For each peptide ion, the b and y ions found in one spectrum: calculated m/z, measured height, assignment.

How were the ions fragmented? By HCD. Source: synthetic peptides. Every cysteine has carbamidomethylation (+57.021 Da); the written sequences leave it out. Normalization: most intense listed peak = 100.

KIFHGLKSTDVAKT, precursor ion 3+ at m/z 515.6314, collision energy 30
(1127.621,5) b10
(1019.573,11) y10
(824.514,5) b7
(721.373,16) y7
(713.414,16) b13(2+)
(696.419,11) b6
(652.354,100) y12(2+)
(649.367,55) b12(2+)
(634.341,8) y6
(613.848,21) b11(2+)
(583.335,8) b5
(578.820,29) y11(2+)
(564.314,24) b10(2+)
(533.293,8) y5
(526.314,11) b4
(510.290,34) y10(2+)
(456.277,5) b8(2+)
(418.266,13) y4
(412.761,16) b7(2+)
(389.255,8) b3
(319.198,8) y3
(248.160,26) y2
(242.186,18) b2
(120.066,42) y1

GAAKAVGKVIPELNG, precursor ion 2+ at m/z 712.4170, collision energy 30
(1234.752,7) b13
(1121.668,7) b12
(1096.636,17) y11
(1025.599,14) y10
(926.531,19) y9
(895.572,70) b10
(869.509,3) y8
(782.488,17) b9
(683.420,7) b8
(674.901,9) b14(2+)
(642.346,14) y6
(617.880,22) b13(2+)
(612.869,3) y12(2+)
(561.338,22) b12(2+)
(555.325,5) b7
(529.262,100) y5
(498.303,24) b6
(448.290,5) b10(2+)
(399.235,29) b5
(328.198,9) b4
(303.166,18) y3
(200.103,5) b3
(190.082,15) y2
(129.066,4) b2

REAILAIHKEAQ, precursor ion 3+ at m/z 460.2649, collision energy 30
(909.515,2) y8
(904.536,6) b8
(796.431,12) y7
(767.477,29) b7
(725.394,14) y6
(654.393,79) b6
(616.859,26) b11(2+)
(612.310,57) y5
(583.356,52) b5
(581.341,34) b10(2+)
(516.819,16) b9(2+)
(475.251,29) y4
(470.272,100) b4
(452.772,9) b8(2+)
(398.719,7) y7(2+)
(363.201,19) y6(2+)
(357.188,29) b3
(327.700,5) b6(2+)
(306.659,36) y5(2+)
(292.182,6) b5(2+)
(286.151,1) b2
(218.114,5) y2
(147.076,31) y1

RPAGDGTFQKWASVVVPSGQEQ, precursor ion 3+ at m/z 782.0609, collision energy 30
(1699.891,2) b16
(1315.654,3) b12
(1244.617,3) b11
(1100.558,3) y11
(1099.553,3) b21(2+)
(1058.538,6) b10
(1035.032,3) b20(2+)
(971.003,1) b19(2+)
(942.489,2) y9
(930.443,21) b9
(850.449,23) b16(2+)
(843.421,2) y8
(802.384,10) b8
(800.915,23) b15(2+)
(751.381,17) b14(2+)
(744.352,16) y7
(707.870,10) y13(2+)
(701.847,6) b13(2+)
(658.331,15) b12(2+)
(655.316,6) b7
(645.284,100) y6
(622.812,6) b11(2+)
(554.268,2) b6
(548.231,3) y5
(497.247,9) b5
(461.199,3) y4
(404.178,2) y3
(325.198,2) b3
(276.119,11) y2
(254.161,2) b2
(147.076,29) y1